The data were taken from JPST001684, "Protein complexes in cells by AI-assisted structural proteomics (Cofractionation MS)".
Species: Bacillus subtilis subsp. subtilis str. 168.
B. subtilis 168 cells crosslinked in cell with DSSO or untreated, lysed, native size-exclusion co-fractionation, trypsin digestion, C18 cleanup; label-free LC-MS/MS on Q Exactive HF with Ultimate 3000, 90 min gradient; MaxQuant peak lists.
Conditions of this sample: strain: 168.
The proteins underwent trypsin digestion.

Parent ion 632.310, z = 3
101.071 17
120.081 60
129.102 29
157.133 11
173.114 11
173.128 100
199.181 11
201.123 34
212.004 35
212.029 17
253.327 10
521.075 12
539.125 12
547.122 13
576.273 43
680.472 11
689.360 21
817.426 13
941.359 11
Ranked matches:
1. TVDGSKDEVFQIGEQSR | 0.90
PTMs: none
Chemical formula: C79H127N23O31
Matched intensity: 61%
Source protein: Signal transduction histidine-protein kinase/phosphatase DegS (degS, P13799)
Protein positions: 21-37
Measured neutral mass: 1893.908 Da
Order taken from the database: T1-V2, D3-F10, G13-R17
Ion assignments:
101.071 17 imm(Q)
120.081 60 imm(F)
129.102 29 ?
157.133 11 ?
173.114 11 ?
173.128 100 a2
199.181 11 ?
201.123 34 b2
212.004 35 ?
212.029 17 ?
253.327 10 ?
521.075 12 ?
539.125 12 ?
547.122 13 ?
576.273 43 y5
680.472 11 ?
689.360 21 y6
817.426 13 y7
941.359 11 ?